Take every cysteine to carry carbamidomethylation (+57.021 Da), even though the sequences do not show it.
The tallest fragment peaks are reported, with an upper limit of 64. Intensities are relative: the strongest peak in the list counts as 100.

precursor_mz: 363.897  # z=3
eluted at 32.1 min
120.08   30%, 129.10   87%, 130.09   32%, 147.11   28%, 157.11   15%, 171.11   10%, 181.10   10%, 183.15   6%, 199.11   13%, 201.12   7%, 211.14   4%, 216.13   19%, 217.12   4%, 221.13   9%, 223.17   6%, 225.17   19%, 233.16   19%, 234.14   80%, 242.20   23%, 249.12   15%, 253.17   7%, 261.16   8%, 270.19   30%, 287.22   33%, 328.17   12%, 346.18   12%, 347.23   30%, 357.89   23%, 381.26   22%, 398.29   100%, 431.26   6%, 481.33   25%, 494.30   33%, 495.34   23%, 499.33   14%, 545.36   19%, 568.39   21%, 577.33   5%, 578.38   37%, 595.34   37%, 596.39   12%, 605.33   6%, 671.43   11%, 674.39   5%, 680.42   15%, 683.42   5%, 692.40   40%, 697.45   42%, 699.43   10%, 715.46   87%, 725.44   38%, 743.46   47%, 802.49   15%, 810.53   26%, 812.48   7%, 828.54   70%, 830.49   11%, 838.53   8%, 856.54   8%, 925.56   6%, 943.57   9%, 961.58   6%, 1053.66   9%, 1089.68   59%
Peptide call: RLKPTFISK [99%]
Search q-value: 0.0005; Measured neutral mass: 1088.669 Da; Stretches of unproven order: R1-L2
Fragment matches: 147.11: y1; 234.14: y2; 347.23: y3; 494.30: y4; 595.34: y5; 692.40: y6; 270.19: b2; 398.29: b3; 495.34: b4; 596.39: b5; 743.46: b6; 856.54: b7; 943.57: b8; 129.10: y1-18; 130.09: y1-17; 216.13: y2-18; 217.12: y2-17; 577.33: y5-18; 674.39: y6-18; 253.17: b2-17; 381.26: b3-17; 578.38: b5-18; 725.44: b6-18; 838.53: b7-18; 925.56: b8-18; 242.20: a2; 568.39: a5; 715.46: a6; 828.54: a7; 357.89: p-18(3+); 1089.68: p; 171.11: int. PT-28; 181.10: int. PT-18; 199.11: int. PT; 201.12: int. IS; 221.13: int. TF-28; 233.16: int. FI-28; 249.12: int. TF; 261.16: int. FI; 328.17: int. PTF-18; 346.18: int. PTF; 120.08: imm. F

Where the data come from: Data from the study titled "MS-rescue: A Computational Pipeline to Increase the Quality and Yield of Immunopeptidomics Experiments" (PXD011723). Sample source (organism): Homo sapiens. Sample conditions: strain: Jurkat; material: cells; health: T-cell acute lymphoblastic leukemia; treatment: lysis with Triton X-100; dose: 0.113% (w/v); detergent concentration: high relative to critical micelle concentration; extract: HLA class I immunoprecipitation (W6/32); fraction: pooled odd fractions. The peptides were not produced by a protease digestion step. Run on Orbitrap Fusion Lumos.